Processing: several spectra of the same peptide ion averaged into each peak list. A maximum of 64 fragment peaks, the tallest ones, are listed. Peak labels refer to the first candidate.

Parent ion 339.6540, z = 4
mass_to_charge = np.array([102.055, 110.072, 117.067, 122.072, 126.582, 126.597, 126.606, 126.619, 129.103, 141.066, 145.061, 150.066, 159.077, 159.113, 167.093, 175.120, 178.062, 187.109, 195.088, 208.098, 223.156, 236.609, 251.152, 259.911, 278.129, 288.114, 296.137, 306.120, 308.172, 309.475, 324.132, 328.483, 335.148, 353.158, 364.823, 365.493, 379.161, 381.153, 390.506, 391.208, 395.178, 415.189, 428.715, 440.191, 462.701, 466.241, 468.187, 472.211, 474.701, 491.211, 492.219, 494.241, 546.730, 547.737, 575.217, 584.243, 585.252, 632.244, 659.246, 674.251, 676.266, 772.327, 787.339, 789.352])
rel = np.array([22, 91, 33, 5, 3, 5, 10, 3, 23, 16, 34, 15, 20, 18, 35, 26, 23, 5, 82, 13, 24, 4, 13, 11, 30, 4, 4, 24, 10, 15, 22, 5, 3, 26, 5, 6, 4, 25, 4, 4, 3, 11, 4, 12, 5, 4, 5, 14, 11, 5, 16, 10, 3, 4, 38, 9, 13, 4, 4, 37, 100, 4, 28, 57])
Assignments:
175.120 y1 +R
278.129 y2 +C
415.189 y3 +H
208.098 y3++
472.211 y4 +G
236.609 y4++
575.217 y5 +C
288.114 y5++
676.266 y6 +T
789.352 y7 +I
395.178 y7++
309.475 y8+++ +H
492.219 y9++ +G
328.483 y9+++
585.252 y11++ +GE
390.506 y11+++
187.109 b2 +VS
659.246 y6-NH3
772.327 y7-NH3
547.737 y10-H2O++
159.113 a2
117.067 int SG-CO
145.061 int SG
167.093 int GH-CO
195.088 int GH
223.156 int HI-CO
251.152 int HI
306.120 int EGH-H2O
308.172 int GHI
324.132 int EGH
381.153 int GEGH
102.055 imm E
110.072 imm H
Putative IDs:
#1 VSGEGHITCGHCR [confident]
Mods: none
Explained intensity: 71%
Bonds covered: 10 of 12
Species: Escherichia coli

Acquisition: Sample: Escherichia coli. Tandem mass spectra were obtained by HCD.